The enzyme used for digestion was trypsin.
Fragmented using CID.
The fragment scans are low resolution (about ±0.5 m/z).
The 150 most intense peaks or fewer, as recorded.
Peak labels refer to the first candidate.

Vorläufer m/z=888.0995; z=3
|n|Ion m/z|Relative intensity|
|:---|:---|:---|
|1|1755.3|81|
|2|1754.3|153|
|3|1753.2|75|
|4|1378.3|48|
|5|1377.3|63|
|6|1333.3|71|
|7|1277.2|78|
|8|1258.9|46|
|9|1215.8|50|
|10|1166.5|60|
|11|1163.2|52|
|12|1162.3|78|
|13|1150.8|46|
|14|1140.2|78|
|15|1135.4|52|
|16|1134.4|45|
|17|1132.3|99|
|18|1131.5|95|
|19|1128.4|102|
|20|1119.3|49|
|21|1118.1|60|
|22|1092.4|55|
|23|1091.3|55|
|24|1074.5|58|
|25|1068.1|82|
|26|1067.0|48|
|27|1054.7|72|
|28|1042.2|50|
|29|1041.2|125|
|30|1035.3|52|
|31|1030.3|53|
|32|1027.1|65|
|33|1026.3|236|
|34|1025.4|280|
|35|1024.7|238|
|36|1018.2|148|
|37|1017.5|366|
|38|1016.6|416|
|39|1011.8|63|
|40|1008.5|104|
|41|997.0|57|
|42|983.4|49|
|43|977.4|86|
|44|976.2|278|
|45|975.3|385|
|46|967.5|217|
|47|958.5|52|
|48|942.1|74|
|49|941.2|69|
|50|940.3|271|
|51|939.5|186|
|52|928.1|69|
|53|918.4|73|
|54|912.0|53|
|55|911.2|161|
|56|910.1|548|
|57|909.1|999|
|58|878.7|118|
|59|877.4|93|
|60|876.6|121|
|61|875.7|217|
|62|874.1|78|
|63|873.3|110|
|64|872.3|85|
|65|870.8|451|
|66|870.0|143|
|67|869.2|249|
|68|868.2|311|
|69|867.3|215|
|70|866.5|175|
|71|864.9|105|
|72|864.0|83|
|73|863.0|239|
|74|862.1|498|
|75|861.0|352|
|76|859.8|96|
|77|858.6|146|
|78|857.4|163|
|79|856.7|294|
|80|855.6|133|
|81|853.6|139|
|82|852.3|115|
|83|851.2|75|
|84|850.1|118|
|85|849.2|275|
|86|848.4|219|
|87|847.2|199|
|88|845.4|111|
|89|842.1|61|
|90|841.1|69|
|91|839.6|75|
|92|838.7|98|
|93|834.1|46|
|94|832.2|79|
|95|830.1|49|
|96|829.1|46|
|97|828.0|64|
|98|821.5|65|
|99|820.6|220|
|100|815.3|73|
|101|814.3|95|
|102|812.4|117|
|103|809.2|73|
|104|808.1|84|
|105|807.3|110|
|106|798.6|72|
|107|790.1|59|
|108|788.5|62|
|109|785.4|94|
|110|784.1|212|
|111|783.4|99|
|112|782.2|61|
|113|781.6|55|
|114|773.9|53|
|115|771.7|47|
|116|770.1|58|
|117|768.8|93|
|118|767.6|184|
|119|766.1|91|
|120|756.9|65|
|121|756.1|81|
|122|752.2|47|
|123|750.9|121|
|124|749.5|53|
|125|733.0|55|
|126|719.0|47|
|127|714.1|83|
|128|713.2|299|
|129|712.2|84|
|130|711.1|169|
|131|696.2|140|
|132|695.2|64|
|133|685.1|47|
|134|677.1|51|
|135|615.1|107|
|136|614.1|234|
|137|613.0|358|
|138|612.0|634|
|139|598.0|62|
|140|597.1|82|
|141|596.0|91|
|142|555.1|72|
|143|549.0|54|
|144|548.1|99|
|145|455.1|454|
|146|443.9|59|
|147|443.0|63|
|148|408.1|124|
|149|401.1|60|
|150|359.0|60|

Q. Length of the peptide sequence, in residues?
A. 25 amino acid residues.

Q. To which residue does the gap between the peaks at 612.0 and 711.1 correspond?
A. The peaks are 99.1 apart, matching valine (V) with residue mass 99.1.

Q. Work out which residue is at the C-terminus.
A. Lysine, symbol K.

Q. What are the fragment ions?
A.
m/z 408.1: y3 +NM[Oxidation]K
m/z 555.1: y4 +F
m/z 612.0: y5 +G
m/z 711.1: y6 +V
m/z 909.1: y8 +PT
m/z 455.1: y8++
m/z 750.9: y13++
m/z 832.2: y14++ +Y
m/z 861.0: y15++ +G
m/z 975.3: y18++ +ATG
m/z 1024.7: y19++ +V
m/z 1074.5: y20++ +V
m/z 1131.5: y21++ +N
m/z 401.1: b4
m/z 713.2: b7 +NVV
m/z 784.1: b8 +A
m/z 1162.3: b12
m/z 820.6: b16++
m/z 1128.4: b22++
m/z 695.2: b7-H2O
m/z 696.2: b7-NH3
m/z 867.3: b9-H2O
m/z 868.2: b17-H2O++ or b9-NH3
m/z 712.2: y6 13C
m/z 714.1: b7 13C
m/z 910.1: y8 13C
m/z 1163.2: b12 13C

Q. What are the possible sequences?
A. TSLVNVVATGGYSEDM[Oxidation]IPTVGFNM[Oxidation]K (0.99)